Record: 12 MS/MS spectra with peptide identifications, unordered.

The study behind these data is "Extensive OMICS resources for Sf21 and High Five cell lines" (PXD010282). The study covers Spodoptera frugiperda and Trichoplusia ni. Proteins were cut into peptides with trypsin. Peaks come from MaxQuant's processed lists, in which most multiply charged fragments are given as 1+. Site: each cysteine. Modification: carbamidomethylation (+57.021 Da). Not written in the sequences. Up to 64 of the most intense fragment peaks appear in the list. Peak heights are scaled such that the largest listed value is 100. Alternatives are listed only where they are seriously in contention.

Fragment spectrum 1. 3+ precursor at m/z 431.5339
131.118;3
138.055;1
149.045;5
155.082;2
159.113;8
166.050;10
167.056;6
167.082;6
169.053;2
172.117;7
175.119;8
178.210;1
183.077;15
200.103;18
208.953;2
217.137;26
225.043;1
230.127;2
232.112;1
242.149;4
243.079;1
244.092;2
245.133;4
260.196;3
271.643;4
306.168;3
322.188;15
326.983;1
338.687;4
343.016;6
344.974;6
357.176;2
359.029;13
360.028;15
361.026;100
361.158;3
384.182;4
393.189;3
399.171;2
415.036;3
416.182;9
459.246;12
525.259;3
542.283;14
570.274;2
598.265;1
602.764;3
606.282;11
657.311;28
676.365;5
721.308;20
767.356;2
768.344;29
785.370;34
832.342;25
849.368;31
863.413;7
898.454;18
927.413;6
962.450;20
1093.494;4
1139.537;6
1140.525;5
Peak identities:
* 175.119 = y1 +R
* 322.188 = y2 +F
* 459.246 = y3 +H
* 230.127 = y3^2
* 606.282 = y4 +M[+15.9949]
* 721.308 = y5 +D
* 361.158 = y5^2
* 849.368 = y6 +Q
* 962.450 = y7 +L
* 1093.494 = y8 +M
* 200.103 = b2 +AQ
* 542.283 = y4-CH4SO
* 657.311 = y5-CH4SO
* 785.370 = y6-CH4SO
* 832.342 = y6-NH3
* 416.182 = y6-H2O^2
* 898.454 = y7-CH4SO
* 602.764 = y9-NH3^2
* 183.077 = b2-NH3
* 357.176 = int LQD
Possible peptides:
1. AQMLQDM[+15.9949]HFR, probability 0.99
Modifications: oxidation on M7
Calculated monoisotopic mass: 1291.5802 Da
Explained intensity: 48%
Protein: Fragile X mental retardation syndrome-related protein 1 (LOC113496729, A0A7E5VU29)
Location: 182-191
Neutral mass: 1291.580 Da

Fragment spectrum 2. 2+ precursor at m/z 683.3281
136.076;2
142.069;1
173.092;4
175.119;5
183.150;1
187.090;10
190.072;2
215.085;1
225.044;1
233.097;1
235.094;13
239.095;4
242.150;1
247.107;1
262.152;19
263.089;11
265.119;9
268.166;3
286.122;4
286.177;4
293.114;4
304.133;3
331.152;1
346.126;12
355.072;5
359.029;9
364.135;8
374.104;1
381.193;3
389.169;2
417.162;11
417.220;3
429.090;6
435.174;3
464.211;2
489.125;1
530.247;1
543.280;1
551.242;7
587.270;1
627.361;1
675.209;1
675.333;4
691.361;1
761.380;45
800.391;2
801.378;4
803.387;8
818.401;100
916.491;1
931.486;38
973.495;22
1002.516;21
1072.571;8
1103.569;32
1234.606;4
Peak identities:
* 175.119 = y1 +R
* 262.152 = y2 +S
* 464.211 = y4 +SD
* 551.242 = y5 +S
* 761.380 = y7 +PI
* 381.193 = y7^2
* 818.401 = y8 +G
* 931.486 = y9 +L
* 1002.516 = y10 +A
* 1103.569 = y11 +T
* 1234.606 = y12 +M
* 263.089 = b2 +MM
* 364.135 = b3 +T
* 435.174 = b4 +A
* 800.391 = y8-H2O
* 801.378 = y8-NH3
* 543.280 = y11-H2O^2
* 346.126 = b3-H2O
* 417.162 = b4-H2O
* 530.247 = b5-H2O
* 587.270 = b6-H2O
* 235.094 = a2
* 173.092 = int TA
* 215.085 = int MT-H2O
* 233.097 = int MT
* 242.150 = int ALG
* 268.166 = int LGP
* 286.122 = int MTA-H2O
* 286.177 = int TAL
* 304.133 = int MTA
* 417.220 = int MTAL
Possible peptides:
1. MMTALGPISSDSR, probability 0.99
Modifications: none
Calculated monoisotopic mass: 1364.6428 Da
Explained intensity: 78%
Protein: Uncharacterized protein LOC113494126 isoform X1 (LOC113494126, A0A7E5VIJ3)
Location: 6205-6217
Neutral mass: 1364.642 Da

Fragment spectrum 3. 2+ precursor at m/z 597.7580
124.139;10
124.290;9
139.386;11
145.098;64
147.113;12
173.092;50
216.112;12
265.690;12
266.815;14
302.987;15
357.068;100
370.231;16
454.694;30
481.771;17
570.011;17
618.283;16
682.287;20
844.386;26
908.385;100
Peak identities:
* 147.113 = y1 +K
* 682.287 = y5
* 908.385 = y7 +PE
* 454.694 = y7^2
* 173.092 = b2 +TA
* 844.386 = y7-CH4SO
* 145.098 = a2
Possible peptides:
1. TANPESWDM[+15.9949]K, probability 0.90
Modifications: oxidation on M9
Calculated monoisotopic mass: 1193.5023 Da
Explained intensity: 55%
Protein: Charged multivesicular body protein 7 isoform X1 (LOC113492259, A0A7E5VB27)
Location: 34-43
Neutral mass: 1193.501 Da

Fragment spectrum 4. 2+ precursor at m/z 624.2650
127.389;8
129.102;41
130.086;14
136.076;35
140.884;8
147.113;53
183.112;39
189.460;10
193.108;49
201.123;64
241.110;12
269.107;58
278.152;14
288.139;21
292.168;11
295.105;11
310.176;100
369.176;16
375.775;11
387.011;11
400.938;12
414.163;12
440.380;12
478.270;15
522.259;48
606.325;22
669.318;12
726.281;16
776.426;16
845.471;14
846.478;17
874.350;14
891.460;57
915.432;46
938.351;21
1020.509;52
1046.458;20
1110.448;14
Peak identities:
* 147.113 = y1 +K
* 310.176 = y2 +Y
* 522.259 = y4 +PD
* 669.318 = y5 +F
* 1110.448 = y8 +MYM[+15.9949]
* 269.107 = b2 +HM
* 726.281 = b5 +YM[+15.9949]F
* 938.351 = b7 +PD
* 129.102 = y1-H2O
* 130.086 = y1-NH3
* 1046.458 = y8-CH4SO
* 414.163 = b3-H2O
* 874.350 = b7-CH4SO
* 241.110 = a2
* 136.076 = Y immonium
Possible peptides:
1. HMYM[+15.9949]FPDYK, probability 0.99
Modifications: oxidation on M4
Calculated monoisotopic mass: 1246.5151 Da
Explained intensity: 47%
Neutral mass: 1246.515 Da

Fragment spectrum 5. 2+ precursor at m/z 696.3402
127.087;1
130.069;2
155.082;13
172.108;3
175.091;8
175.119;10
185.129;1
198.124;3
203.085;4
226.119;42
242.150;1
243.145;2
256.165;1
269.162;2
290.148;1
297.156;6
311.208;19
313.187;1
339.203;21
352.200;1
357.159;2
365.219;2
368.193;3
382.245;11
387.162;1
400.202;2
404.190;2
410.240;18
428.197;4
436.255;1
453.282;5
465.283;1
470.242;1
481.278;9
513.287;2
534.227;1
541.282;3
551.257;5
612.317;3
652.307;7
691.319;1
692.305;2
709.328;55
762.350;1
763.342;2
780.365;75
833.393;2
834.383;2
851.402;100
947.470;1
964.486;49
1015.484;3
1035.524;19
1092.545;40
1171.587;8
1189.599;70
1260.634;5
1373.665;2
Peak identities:
* 175.119 = y1 +R
* 290.148 = y2 +D
* 404.190 = y3 +N
* 551.257 = y4 +F
* 652.307 = y5 +T
* 709.328 = y6 +G
* 780.365 = y7 +A
* 851.402 = y8 +A
* 964.486 = y9 +L
* 1035.524 = y10 +A
* 1092.545 = y11 +G
* 1189.599 = y12 +P
* 1260.634 = y13 +A
* 203.085 = b2 +MA
* 357.159 = b4 +PG
* 428.197 = b5 +A
* 541.282 = b6 +L
* 612.317 = b7 +A
* 387.162 = y3-NH3
* 534.227 = y4-NH3
* 691.319 = y6-H2O
* 692.305 = y6-NH3
* 762.350 = y7-H2O
* 763.342 = y7-NH3
* 833.393 = y8-H2O
* 834.383 = y8-NH3
* 1171.587 = y12-H2O
* 175.091 = a2
* 400.202 = a5
* 513.287 = a6
* 127.087 = int PG-CO
* 155.082 = int PG
* 185.129 = int AL
* 226.119 = int APG
* 242.150 = int GAL
* 256.165 = int ALA
* 297.156 = int APGA
* 313.187 = int GALA
* 339.203 = int PGAL
* 410.240 = int PGALA
* 481.278 = int PGALAA
Possible peptides:
1. MAPGALAAGTFNDR, probability 0.99
Modifications: none
Calculated monoisotopic mass: 1390.6663 Da
Explained intensity: 91%
Protein: Sterol carrier protein 2 (LOC113497353, A0A7E5VWG5)
Location: 112-125
Neutral mass: 1390.666 Da

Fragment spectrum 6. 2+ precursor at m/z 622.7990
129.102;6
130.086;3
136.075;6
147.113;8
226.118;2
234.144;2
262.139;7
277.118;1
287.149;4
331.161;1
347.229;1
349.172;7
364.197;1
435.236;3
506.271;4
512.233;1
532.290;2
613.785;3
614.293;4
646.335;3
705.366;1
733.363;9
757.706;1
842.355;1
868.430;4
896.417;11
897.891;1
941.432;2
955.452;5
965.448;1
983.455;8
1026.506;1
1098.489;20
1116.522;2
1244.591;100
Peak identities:
* 147.113 = y1 +K
* 262.139 = y2 +D
* 349.172 = y3 +S
* 512.233 = y4 +Y
* 842.355 = y7 +ENS
* 941.432 = y8 +V
* 532.290 = b4
* 646.335 = b5 +N
* 733.363 = b6 +S
* 896.417 = b7 +Y
* 983.455 = b8 +S
* 1098.489 = b9 +D
* 129.102 = y1-H2O
* 130.086 = y1-NH3
* 331.161 = y3-H2O
* 287.149 = b2-NH3
* 965.448 = b8-H2O
* 705.366 = a6
* 868.430 = a7
* 613.785 = precursor-H2O^2
* 614.293 = precursor-NH3^2
* 1244.591 = precursor
* 136.075 = Y immonium
Possible peptides:
1. FRVENSYSDK, probability 0.99
Modifications: none
Calculated monoisotopic mass: 1243.5833 Da
Explained intensity: 90%
Neutral mass: 1243.583 Da

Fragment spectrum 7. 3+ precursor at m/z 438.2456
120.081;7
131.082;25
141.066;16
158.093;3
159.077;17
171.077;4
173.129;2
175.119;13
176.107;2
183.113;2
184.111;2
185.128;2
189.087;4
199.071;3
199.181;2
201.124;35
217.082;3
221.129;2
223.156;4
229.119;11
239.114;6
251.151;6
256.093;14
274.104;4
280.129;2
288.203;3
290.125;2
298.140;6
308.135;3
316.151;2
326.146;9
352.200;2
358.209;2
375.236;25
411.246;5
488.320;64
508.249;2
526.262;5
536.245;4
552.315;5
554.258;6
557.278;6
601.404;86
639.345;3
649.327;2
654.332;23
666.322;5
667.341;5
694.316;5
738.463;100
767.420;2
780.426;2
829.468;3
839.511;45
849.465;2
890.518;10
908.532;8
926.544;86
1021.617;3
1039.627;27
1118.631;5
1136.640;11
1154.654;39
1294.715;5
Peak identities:
* 175.119 = y1 +R
* 288.203 = y2 +I
* 375.236 = y3 +S
* 488.320 = y4 +L
* 601.404 = y5 +L
* 738.463 = y6 +H
* 839.511 = y7 +T
* 926.544 = y8 +S
* 1039.627 = y9 +L
* 1154.654 = y10 +D
* 159.077 = b2 +GT
* 274.104 = b3 +D
* 158.093 = y1-NH3
* 358.209 = y3-NH3
* 908.532 = y8-H2O
* 1021.617 = y9-H2O
* 1136.640 = y10-H2O
* 141.066 = b2-H2O
* 256.093 = b3-H2O
* 694.316 = b7-H2O
* 131.082 = a2
* 171.077 = int ST-H2O
* 173.129 = int LS-CO
* 183.113 = int LS-H2O
* 189.087 = int ST
* 199.071 = int TD-H2O
* 201.124 = int LS
* 217.082 = int TD
* 223.156 = int HL-CO
* 229.119 = int DL
* 239.114 = int TH
* 251.151 = int HL
* 298.140 = int DLS-H2O
* 308.135 = int STH-H2O
* 316.151 = int DLS
* 326.146 = int STH
* 352.200 = int THL
Possible peptides:
1. GTDLSTHLLSIR, probability 0.99
Modifications: none
Calculated monoisotopic mass: 1311.7147 Da
Explained intensity: 85%
Protein: Maternal protein tudor-like isoform X1 (LOC113498000, A0A7E5VZE7)
Location: 180-191
Neutral mass: 1311.715 Da

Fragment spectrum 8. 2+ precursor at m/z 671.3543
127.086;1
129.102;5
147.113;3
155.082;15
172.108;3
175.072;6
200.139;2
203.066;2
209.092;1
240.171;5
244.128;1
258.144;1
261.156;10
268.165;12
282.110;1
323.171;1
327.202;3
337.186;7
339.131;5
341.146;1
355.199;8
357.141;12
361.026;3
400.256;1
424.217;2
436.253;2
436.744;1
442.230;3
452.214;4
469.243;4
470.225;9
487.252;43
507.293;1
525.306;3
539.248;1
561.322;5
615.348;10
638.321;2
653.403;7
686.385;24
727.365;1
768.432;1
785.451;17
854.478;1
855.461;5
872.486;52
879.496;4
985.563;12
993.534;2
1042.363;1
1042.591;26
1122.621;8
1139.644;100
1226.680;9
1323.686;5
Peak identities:
* 147.113 = y1 +K
* 261.156 = y2 +N
* 487.252 = y4 +PE
* 615.348 = y5 +K
* 686.385 = y6 +A
* 785.451 = y7 +V
* 872.486 = y8 +S
* 436.744 = y8^2
* 985.563 = y9 +L
* 1042.591 = y10 +G
* 1139.644 = y11 +P
* 1226.680 = y12 +S
* 203.066 = b2 +DS
* 357.141 = b4 +PG
* 470.225 = b5 +L
* 727.365 = b8 +SVA
* 855.461 = b9 +K
* 129.102 = y1-H2O
* 244.128 = y2-NH3
* 469.243 = y4-H2O
* 768.432 = y7-NH3
* 854.478 = y8-H2O
* 1122.621 = y11-NH3
* 561.322 = y11-H2O^2
* 282.110 = b3-H2O
* 339.131 = b4-H2O
* 452.214 = b5-H2O
* 539.248 = b6-H2O
* 638.321 = b7-H2O
* 175.072 = a2
* 442.230 = a5
* 127.086 = int PG-CO
* 155.082 = int PG
* 200.139 = int AK
* 258.144 = int GLS
* 268.165 = int PGL
* 337.186 = int KPE-H2O
* 341.146 = int PEN
* 355.199 = int KPE
* 525.306 = int PGLSVA
Possible peptides:
1. DSPGLSVAKPENK, probability 0.99
Modifications: none
Calculated monoisotopic mass: 1340.6936 Da
Explained intensity: 91%
Protein: Short/branched chain specific acyl-CoA dehydrogenase, mitochondrial (LOC113505313, A0A7E5WSI0)
Location: 223-235
Neutral mass: 1340.694 Da

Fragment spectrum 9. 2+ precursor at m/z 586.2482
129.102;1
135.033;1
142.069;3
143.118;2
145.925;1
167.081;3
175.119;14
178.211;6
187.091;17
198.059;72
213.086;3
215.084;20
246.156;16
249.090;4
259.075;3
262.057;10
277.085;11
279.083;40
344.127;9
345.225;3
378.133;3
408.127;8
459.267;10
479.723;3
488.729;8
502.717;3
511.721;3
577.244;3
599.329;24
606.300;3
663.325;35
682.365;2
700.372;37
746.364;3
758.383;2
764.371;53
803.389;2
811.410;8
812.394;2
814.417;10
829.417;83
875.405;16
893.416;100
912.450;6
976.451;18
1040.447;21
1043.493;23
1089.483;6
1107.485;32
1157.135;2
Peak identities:
* 175.119 = y1 +R
* 246.156 = y2 +A
* 345.225 = y3 +V
* 459.267 = y4 +N
* 606.300 = y5 +M[+15.9949]
* 663.325 = y6 +G
* 764.371 = y7 +T
* 893.416 = y8 +E
* 1040.447 = y9 +M[+15.9949]
* 279.083 = b2 +MM[+15.9949]
* 408.127 = b3 +E
* 599.329 = y6-CH4SO
* 700.372 = y7-CH4SO
* 746.364 = y7-H2O
* 829.417 = y8-CH4SO
* 875.405 = y8-H2O
* 976.451 = y9-CH4SO
* 511.721 = y9-H2O^2
* 215.084 = b2-CH4SO
* 344.127 = b3-CH4SO
* 577.244 = precursor-H2O^2
* 249.090 = int M[+15.9949]E-CO
* 259.075 = int M[+15.9949]E-H2O
* 277.085 = int M[+15.9949]E
* 378.133 = int M[+15.9949]ET
Possible peptides:
1. MM[+15.9949]ETGM[+15.9949]NVAR, probability 0.98
Modifications: oxidation on M2 and oxidation on M6
Calculated monoisotopic mass: 1170.4832 Da
Explained intensity: 70%
Neutral mass: 1170.482 Da

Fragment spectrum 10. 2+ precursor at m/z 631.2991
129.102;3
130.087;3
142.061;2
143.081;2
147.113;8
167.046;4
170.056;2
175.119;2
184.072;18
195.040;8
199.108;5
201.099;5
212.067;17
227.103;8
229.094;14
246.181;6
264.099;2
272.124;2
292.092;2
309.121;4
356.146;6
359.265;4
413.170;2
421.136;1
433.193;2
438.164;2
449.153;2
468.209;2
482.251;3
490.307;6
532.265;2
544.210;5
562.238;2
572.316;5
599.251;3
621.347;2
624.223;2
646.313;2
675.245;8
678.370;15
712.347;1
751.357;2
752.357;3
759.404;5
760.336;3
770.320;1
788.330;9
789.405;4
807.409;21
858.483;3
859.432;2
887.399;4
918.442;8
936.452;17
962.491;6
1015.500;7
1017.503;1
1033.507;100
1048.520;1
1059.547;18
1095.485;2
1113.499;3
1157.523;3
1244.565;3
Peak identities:
* 147.113 = y1 +K
* 246.181 = y2 +V
* 359.265 = y3 +L
* 490.307 = y4 +M
* 621.347 = y5 +M
* 678.370 = y6 +G
* 807.409 = y7 +E
* 936.452 = y8 +E
* 1033.507 = y9 +P
* 229.094 = b2 +NN
* 129.102 = y1-H2O
* 130.087 = y1-NH3
* 789.405 = y7-H2O
* 918.442 = y8-H2O
* 1015.500 = y9-H2O
* 212.067 = b2-NH3
* 309.121 = b3-NH3
* 438.164 = b4-NH3
* 624.223 = b6-NH3
* 201.099 = a2
* 199.108 = int PE-CO
* 227.103 = int PE
* 356.146 = int PEE
* 413.170 = int PEEG
* 433.193 = int GMML
* 449.153 = int EGMM
* 544.210 = int PEEGM
* 675.245 = int PEEGMM
Possible peptides:
1. NNPEEGMMLVK, probability 0.99
Modifications: none
Calculated monoisotopic mass: 1260.5842 Da
Explained intensity: 68%
Neutral mass: 1260.584 Da

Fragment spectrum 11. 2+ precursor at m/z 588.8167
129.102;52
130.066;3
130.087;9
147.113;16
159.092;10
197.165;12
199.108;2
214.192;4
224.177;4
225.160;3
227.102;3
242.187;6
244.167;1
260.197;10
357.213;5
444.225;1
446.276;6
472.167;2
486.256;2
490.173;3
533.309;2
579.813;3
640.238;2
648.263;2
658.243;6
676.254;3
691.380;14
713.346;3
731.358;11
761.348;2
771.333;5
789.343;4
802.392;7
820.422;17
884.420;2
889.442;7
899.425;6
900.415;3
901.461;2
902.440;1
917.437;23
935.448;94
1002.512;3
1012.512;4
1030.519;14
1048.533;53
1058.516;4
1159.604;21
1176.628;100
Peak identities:
* 147.113 = y1 +K
* 260.197 = y2 +L
* 446.276 = y3 +W
* 533.309 = y4 +S
* 691.380 = y6 +TG
* 820.422 = y7 +E
* 935.448 = y8 +D
* 1048.533 = y9 +I
* 242.187 = b2 +KI
* 357.213 = b3 +D
* 486.256 = b4 +E
* 731.358 = b7 +TGS
* 917.437 = b8 +W
* 1030.519 = b9 +L
* 129.102 = y1-H2O
* 130.087 = y1-NH3
* 224.177 = b2-H2O
* 225.160 = b2-NH3
* 713.346 = b7-H2O
* 899.425 = b8-H2O
* 900.415 = b8-NH3
* 1012.512 = b9-H2O
* 214.192 = a2
* 889.442 = a8
* 579.813 = precursor-H2O^2
* 1176.628 = precursor
* 444.225 = int GSWL
* 159.092 = W immonium
Possible peptides:
1. KIDETGSWLK, probability 0.99
Modifications: none
Calculated monoisotopic mass: 1175.6186 Da
Explained intensity: 84%
Neutral mass: 1175.619 Da

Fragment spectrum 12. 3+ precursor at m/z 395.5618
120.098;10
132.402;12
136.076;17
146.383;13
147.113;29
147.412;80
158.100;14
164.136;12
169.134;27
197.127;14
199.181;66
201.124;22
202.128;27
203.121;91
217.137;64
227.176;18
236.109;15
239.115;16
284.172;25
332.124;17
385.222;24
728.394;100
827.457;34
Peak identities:
* 147.113 = y1 +K
* 284.172 = y2 +H
* 385.222 = y3 +T
* 728.394 = y6 +TEI
* 827.457 = y7 +V
* 227.176 = b2 +LL
* 199.181 = a2
Possible peptides:
1. LLMVTEITHK, probability 0.99
Modifications: none
Calculated monoisotopic mass: 1183.6635 Da
Explained intensity: 40%
Neutral mass: 1183.664 Da